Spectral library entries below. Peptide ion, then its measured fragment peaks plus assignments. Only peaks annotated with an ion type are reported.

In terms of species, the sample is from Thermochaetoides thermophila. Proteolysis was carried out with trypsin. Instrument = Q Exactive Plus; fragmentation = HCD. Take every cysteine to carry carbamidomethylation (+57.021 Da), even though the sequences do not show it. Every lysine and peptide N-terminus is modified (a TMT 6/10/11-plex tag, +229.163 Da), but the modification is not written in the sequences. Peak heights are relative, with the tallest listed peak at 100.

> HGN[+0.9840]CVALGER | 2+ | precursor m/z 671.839
1) (112.0860,4%) = imm(R-NH3)
2) (158.0913,5%) = y1-NH3
3) (175.1184,28%) = y1
4) (230.1695,44%) = whole tag
5) (339.2326,9%) = a1
6) (344.1550,9%) = y3-NH3
7) (367.2279,18%) = b1
8) (399.6905,6%) = b5²⁺
9) (424.2492,6%) = b2
10) (435.2103,11%) = b6²⁺
11) (457.2392,5%) = y4-NH3
12) (539.2761,68%) = b3
13) (644.3671,5%) = y6
14) (662.8362,5%) = parent-H2O²⁺
15) (663.3278,9%) = parent-NH3²⁺
16) (699.3064,7%) = b4
17) (770.3793,4%) = a5
18) (798.3755,6%) = b5
19) (804.4017,100%) = y7
20) (869.4113,16%) = b6
21) (901.4143,5%) = y8-H2O
22) (919.4257,13%) = y8
23) (954.4979,5%) = a7
24) (976.4483,47%) = y9
25) (982.4971,11%) = b7
26) (1039.5165,6%) = b8
27) (1168.5531,11%) = b9
Estimated probability: 99%